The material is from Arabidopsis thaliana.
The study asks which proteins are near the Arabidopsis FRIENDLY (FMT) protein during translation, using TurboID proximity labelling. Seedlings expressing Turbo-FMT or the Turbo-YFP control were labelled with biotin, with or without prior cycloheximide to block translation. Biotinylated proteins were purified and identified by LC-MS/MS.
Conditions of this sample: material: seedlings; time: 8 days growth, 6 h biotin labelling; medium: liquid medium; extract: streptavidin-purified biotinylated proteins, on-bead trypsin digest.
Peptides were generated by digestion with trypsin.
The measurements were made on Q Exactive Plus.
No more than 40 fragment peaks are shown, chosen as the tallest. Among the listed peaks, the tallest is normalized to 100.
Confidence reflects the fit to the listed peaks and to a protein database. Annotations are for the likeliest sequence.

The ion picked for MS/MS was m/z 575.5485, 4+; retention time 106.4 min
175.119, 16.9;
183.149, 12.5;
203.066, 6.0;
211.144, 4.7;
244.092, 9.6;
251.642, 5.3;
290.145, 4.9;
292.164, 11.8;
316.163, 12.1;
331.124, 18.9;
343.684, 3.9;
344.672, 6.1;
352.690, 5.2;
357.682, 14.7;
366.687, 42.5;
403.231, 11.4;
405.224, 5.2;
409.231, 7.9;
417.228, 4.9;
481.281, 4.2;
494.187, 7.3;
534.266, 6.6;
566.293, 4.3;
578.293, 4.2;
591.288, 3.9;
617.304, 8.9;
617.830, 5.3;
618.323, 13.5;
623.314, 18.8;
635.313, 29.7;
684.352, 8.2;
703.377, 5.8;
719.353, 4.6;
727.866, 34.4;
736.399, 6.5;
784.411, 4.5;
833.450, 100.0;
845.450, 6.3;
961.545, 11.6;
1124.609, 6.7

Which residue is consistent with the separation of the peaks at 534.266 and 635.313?
Gap: 101.047 | Match: threonine (T) | Residue mass: 101.048

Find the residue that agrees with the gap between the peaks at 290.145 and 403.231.
Subtraction gives 113.086, which matches the residue mass of leucine or isoleucine (L/I) (113.084).

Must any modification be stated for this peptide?
No, nothing to report.

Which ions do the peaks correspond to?
175.119 y1, 183.149 internal-PL-CO, 203.066 internal-SD, 211.144 internal-PL, 244.092 internal-DQ, 290.145 y2, 292.164 internal-YK, 331.124 internal-SDQ, 357.682 b7-H2O(2+), 366.687 b7(2+), 403.231 y3, 405.224 b4, 417.228 y7(2+), 481.281 y8(2+), 494.187 internal-SDQY, 534.266 b5, 566.293 y4, 578.293 internal-PLHET, 617.304 b6-H2O, 617.830 y10-H2O(2+), 618.323 y10-NH3(2+), 623.314 y5, 635.313 b6, 684.352 y11(2+), 719.353 y12-NH3(2+), 727.866 y12(2+), 736.399 y6, 784.411 y13(2+), 833.450 y7, 845.450 b8, 961.545 y8, 1124.609 y9

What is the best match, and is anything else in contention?
GPLHETPISDQYKPLGYLDR
Reliability: very strong, 99%

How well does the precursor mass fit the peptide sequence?
The calculated m/z is 575.5484, so the error is +0.2 ppm.

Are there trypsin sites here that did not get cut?
No missed cleavages.

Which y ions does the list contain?
y1, y2, y3, y4, y5, y6, y7, y8, y9, y11, y12 and y13.